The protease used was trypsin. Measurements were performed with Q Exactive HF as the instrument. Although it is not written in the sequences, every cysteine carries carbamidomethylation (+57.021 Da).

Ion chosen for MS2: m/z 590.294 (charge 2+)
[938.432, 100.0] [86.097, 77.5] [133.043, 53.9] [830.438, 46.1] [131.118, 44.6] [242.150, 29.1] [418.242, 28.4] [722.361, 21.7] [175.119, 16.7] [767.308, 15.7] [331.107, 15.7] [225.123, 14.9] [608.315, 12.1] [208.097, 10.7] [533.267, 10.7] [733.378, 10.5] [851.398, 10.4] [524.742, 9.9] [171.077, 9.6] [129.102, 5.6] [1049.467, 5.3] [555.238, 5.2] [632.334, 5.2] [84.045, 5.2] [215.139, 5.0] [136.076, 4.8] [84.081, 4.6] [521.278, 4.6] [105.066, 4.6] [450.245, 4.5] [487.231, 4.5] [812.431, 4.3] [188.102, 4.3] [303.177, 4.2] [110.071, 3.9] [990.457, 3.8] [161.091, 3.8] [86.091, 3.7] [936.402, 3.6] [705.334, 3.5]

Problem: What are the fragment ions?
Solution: [(84.045, "E-18 immonium"), (86.097, "L/I immonium"), (175.119, "y1"), (225.123, "b2-17"), (242.150, "b2"), (303.177, "y2"), (450.245, "y3"), (521.278, "y4"), (524.742, "y9-18^2"), (555.238, "b5-17"), (608.315, "y5"), (705.334, "y6-17"), (722.361, "y6"), (851.398, "y7"), (938.432, "y8"), (1049.467, "y9-17")]

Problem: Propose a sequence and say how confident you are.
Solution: LQSENSAFQR, 0.99
Probably mixed in: STCPTVDGVSR, 2+, precursor 589.78. Ions: y4 418.242, y5 533.267, y6 632.334, y8 830.438